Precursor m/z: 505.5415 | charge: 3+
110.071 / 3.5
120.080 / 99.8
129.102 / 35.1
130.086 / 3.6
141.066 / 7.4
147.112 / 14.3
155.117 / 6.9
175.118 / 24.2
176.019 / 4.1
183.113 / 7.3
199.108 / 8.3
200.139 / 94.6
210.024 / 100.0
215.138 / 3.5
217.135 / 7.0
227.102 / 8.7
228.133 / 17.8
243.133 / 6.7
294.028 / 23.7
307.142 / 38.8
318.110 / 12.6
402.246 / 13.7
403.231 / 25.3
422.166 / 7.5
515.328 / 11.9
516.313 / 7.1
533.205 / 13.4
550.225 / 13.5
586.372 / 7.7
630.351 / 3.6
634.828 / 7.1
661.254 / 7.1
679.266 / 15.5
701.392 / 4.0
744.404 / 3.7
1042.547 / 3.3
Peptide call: ADMLEEFEQDC[Carbamidomethyl]K
Assignment confidence: 99%
Precursor error: -2.5 ppm; Matched intensity: 39%; Cleavages seen: 6 of 11; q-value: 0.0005
Peak assignments:
120.080: imm. F
129.102: y1-H2O
130.086: y1-NH3
147.112: y1
307.142: y2
318.110: b3
422.166: y3
533.205: y4-NH3
550.225: y4
661.254: y5-H2O
679.266: y5

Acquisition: Sample from Pseudomonas putida KT2440. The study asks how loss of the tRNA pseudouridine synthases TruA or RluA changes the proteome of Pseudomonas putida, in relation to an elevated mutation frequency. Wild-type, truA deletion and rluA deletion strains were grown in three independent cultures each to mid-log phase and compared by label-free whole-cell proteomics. Recorded for this sample: strain: PaW85 (KT2440 isogenic); material: whole cells; genotype: rluA deletion; medium: M9 glucose + casamino acids; time: mid-log phase. Digested with trypsin. Mass spectrometer used: LTQ Orbitrap XL.